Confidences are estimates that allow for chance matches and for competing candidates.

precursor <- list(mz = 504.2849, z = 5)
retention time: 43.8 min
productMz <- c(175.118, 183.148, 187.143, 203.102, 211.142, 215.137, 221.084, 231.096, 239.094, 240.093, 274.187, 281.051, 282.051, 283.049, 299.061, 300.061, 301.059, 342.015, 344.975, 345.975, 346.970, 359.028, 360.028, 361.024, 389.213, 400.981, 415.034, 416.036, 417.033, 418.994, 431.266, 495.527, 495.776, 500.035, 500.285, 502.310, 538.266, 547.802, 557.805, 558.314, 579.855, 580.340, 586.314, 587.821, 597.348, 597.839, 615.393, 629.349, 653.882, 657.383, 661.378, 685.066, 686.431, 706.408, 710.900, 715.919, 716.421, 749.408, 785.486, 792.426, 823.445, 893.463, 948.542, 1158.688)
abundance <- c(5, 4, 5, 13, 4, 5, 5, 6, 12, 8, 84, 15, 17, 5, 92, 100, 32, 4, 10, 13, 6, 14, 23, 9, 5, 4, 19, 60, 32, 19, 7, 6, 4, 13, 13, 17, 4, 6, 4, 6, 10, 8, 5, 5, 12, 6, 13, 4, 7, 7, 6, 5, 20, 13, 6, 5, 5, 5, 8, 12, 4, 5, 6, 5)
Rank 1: AVTEM[Oxidation]NGRIVGSKPLYVALAQRK 0.90
Theoretical neutral mass: 2516.3897 Da
Precursor error: -0.6 ppm
Cleavages seen: 11 of 22
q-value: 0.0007
Protein match: Polyadenylate-binding protein (Pabpc4, Q6PHQ9)
Protein positions: 349-371
Taxon: Mus musculus
Measured neutral mass: 2516.388 Da
Residues whose order the peaks leave open: A1-T3, N6-V10, G11-K13, P14-L15, Q21-K23
Peak annotations: y3 = 431.266 | y4 = 502.310 | y10^2+ = 579.855 | y5 = 615.393 | y18^3+ = 657.383 | y6 = 686.431 | y19^3+ = 706.408 | y13^2+ = 715.919 | y13^2+ iso1 = 716.421 | y20^3+ = 749.408 | y7 = 785.486 | y8 = 948.542 | y10 = 1158.688

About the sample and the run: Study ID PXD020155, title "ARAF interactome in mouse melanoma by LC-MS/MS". Biological source: Mus musculus. Sample details: strain: NRAS-mutated mouse melanoma cells; material: cultured melanoma cells; medium: HAM F-12 with 10% fetal bovine serum; extract: anti-ARAF immunoprecipitation, on-bead tryptic digest. enzyme=trypsin. Measured on Q Exactive HF-X (HCD).